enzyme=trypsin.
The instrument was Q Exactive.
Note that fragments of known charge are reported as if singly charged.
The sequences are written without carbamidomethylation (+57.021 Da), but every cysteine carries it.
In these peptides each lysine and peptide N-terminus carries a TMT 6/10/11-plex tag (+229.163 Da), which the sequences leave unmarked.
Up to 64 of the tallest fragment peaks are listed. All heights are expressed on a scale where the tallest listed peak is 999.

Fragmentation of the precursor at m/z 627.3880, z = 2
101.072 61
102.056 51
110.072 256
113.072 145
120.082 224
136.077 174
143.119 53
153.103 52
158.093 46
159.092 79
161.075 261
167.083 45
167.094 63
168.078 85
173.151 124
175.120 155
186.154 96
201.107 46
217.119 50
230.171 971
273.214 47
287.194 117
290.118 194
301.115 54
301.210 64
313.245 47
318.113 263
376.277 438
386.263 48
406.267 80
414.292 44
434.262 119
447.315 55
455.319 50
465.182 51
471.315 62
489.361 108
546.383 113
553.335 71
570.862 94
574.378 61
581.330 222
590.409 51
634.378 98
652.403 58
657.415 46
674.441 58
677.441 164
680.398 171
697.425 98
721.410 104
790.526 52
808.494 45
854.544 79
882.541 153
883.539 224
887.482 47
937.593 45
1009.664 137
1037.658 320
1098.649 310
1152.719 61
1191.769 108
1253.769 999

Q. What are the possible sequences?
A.
  GFFVKPT (confidence 0.95)

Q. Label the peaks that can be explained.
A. 1253.769 = precursor | 230.171 = tag ion | 1037.658 = b5 | 120.082 = immonium F | 581.330 = b3 | 680.398 = b4 | 1009.664 = a5 | 434.262 = b2 | 287.194 = b1 | 406.267 = a2 | 553.335 = a3 | 574.378 = y3 | 652.403 = a4 | 102.056 = y1-18 | 217.119 = y2

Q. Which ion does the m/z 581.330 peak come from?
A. That peak, m/z 581.330, is b3: the first 3 residues (GFF), charge 1+.

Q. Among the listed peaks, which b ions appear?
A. b1, b2, b3, b4 and b5.

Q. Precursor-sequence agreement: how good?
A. Compared with the calculated m/z (627.3865), the error amounts to +2.3 ppm.